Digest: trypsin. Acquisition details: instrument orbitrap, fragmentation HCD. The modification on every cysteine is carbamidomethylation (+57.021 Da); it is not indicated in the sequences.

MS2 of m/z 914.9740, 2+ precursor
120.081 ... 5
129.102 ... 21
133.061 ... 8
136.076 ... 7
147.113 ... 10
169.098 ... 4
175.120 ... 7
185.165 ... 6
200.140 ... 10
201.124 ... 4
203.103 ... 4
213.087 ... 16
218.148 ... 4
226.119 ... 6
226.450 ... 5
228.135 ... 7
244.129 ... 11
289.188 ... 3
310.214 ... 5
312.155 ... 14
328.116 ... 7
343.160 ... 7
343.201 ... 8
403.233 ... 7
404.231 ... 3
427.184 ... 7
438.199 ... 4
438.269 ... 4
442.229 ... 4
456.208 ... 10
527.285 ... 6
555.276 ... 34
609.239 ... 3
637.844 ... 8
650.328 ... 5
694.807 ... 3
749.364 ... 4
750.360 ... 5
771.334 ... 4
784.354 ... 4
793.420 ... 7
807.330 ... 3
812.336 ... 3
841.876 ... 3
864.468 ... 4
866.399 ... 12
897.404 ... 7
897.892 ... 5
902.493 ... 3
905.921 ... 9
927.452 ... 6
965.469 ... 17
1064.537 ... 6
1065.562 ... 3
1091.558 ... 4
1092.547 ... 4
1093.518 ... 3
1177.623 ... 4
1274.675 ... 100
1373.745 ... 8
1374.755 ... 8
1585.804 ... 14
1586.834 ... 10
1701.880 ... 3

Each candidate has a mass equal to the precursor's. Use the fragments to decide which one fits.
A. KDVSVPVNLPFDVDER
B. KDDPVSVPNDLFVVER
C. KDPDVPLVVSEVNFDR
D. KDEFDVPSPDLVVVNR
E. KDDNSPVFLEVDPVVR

The answer is C, KDPDVPLVVSEVNFDR.

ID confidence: 99%
What each peak is: 120.081 [immonium F]; 175.120 [y1]; 213.087 [DP internal]; 226.119 [b2-H2O]; 244.129 [b2]; 310.214 [VPL internal]; 312.155 [PDV internal]; 328.116 [DPD internal]; 343.160 [EVN internal]; 427.184 [DPDV internal]; 438.199 [b4-H2O]; 456.208 [b4]; 527.285 [a5]; 555.276 [b5]; 637.844 [y11++]; 650.328 [y5]; 793.420 [y14++]; 866.399 [y7]; 965.469 [y8]; 1064.537 [y9]; 1177.623 [y10]; 1274.675 [y11]; 1373.745 [y12]; 1374.755 [y12 M+1]; 1585.804 [y14]